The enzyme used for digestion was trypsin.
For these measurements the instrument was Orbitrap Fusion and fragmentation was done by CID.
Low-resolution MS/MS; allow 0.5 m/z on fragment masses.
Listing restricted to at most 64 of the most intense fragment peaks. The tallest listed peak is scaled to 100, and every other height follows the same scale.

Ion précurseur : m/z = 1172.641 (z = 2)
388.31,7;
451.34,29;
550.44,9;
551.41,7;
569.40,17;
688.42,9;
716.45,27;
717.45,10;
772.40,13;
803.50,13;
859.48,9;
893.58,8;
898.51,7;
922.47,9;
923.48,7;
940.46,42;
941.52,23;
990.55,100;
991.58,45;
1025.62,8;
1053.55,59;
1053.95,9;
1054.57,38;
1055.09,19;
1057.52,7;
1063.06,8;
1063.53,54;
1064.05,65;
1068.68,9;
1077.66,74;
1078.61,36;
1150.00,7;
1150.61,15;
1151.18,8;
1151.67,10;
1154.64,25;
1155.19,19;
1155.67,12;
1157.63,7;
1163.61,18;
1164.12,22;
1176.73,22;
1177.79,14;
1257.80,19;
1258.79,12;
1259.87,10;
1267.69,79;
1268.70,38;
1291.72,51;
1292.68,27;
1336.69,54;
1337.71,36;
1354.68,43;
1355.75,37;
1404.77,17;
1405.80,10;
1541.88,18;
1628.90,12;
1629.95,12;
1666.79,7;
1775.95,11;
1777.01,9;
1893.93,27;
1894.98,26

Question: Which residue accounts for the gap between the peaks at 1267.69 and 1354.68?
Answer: Difference 86.99, in line with serine (S) (residue mass 87.03).

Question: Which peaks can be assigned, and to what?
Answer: {"451.34": "y1 +K[iTRAQ8plex]", "550.44": "y2 +V", "893.58": "y6", "990.55": "y7 +P", "1077.66": "y8 +S", "1176.73": "y9 +V", "1291.72": "y10 +D", "1404.77": "y11 +I", "1541.88": "y12 +H", "1628.90": "y13 +S", "1775.95": "y14 +F", "569.40": "b2 +[iTRAQ8plex]-TY", "716.45": "b3 +F", "803.50": "b4 +S", "940.46": "b5 +H", "1053.55": "b6 +I", "1267.69": "b8 +DV", "1354.68": "b9 +S", "1666.79": "b13", "1893.93": "b15 +QV", "922.47": "b5-H2O", "1150.61": "b7-H2O", "1336.69": "b9-H2O", "688.42": "a3", "1025.62": "a6", "1163.61": "precursor-H2O^2", "717.45": "b3 isotope", "941.52": "b5 isotope", "991.58": "y7 isotope", "1078.61": "y8 isotope", "1177.79": "y9 isotope", "1268.70": "b8 isotope", "1292.68": "y10 isotope", "1337.71": "b9-H2O isotope", "1355.75": "b9 isotope", "1405.80": "y11 isotope", "1629.95": "y13 isotope", "1777.01": "y14 isotope", "1894.98": "b15 isotope"}

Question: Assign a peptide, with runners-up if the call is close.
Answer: [iTRAQ8plex]-TYFSHIDVSPGSAQVK[iTRAQ8plex]
Probability correct: 99%